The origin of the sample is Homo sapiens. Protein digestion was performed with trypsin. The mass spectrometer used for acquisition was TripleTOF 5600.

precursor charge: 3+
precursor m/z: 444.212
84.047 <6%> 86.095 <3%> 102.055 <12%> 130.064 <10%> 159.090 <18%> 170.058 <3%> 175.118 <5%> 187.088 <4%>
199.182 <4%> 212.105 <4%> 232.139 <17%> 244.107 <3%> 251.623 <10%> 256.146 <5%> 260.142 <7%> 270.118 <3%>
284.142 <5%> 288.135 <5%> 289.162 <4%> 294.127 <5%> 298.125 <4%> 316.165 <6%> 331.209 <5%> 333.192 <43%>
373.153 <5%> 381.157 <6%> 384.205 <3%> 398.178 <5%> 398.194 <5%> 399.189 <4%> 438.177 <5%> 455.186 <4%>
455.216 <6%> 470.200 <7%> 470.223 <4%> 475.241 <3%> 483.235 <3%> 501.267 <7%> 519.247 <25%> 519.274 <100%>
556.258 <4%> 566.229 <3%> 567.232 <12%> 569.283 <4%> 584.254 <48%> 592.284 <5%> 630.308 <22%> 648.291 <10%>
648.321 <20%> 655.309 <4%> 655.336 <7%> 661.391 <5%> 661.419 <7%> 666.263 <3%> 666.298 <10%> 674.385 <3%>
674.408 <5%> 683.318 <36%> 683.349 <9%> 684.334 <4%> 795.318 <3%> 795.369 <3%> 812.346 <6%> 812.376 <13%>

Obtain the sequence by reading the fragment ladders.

Precursor (3+) at m/z 444.212: neutral mass 1329.614 Da.

y series | from C-terminus | start H2O + H+ (19.018):
y1 175.118: +156.100 = R
y2 232.139: +57.021 = G
y3 333.192: +101.053 = T
y4 519.274: +186.082 = W
y5 648.321: +129.047 = E
Subtract the last y ion from the whole peptide (MH+): 682.30 = a gap, left open

b series (read from the N-terminus; start 1.007, a proton):
b2 212.105: +211.098 = a gap that could be N + P
b3 398.178: +186.073 = W
b4 455.216: +57.038 = G
b5 584.254: +129.038 = E
b6 683.318: +99.064 = V
b7 812.346: +129.028 = E

Combined: [211.098 Da]WGEVEWTGR. These steps give only the mass of each gap.

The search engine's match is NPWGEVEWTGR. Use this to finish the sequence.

- NP: calculated 211.096, observed 211.098
The whole peptide comes to 1329.610 Da, against 1329.614 measured.

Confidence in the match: 99%
Ions assigned: 84.047 (imm(E-H2O)) | 102.055 (imm(E)) | 159.090 (imm(W)) | 175.118 (y1) | 212.105 (b2) | 232.139 (y2) | 244.107 (int WG) | 251.623 (y4-NH3++) | 256.146 (int PW-CO) | 260.142 (y4++) | 284.142 (int PW) | 288.135 (int WT) | 316.165 (y3-NH3) | 333.192 (y3) | 373.153 (int WGE) | 381.157 (b3-NH3) | 398.178 (b3) | 438.177 (b4-NH3) | 455.216 (b4) | 501.267 (y4-H2O) | 519.274 (y4) | 556.258 (a5) | 566.229 (b5-H2O) | 567.232 (b5-NH3) | 569.283 (int PWGEV) | 584.254 (b5) | 630.308 (y5-H2O) | 648.321 (y5) | 666.298 (b6-NH3) | 683.318 (b6) | 795.318 (b7-NH3) | 812.346 (b7)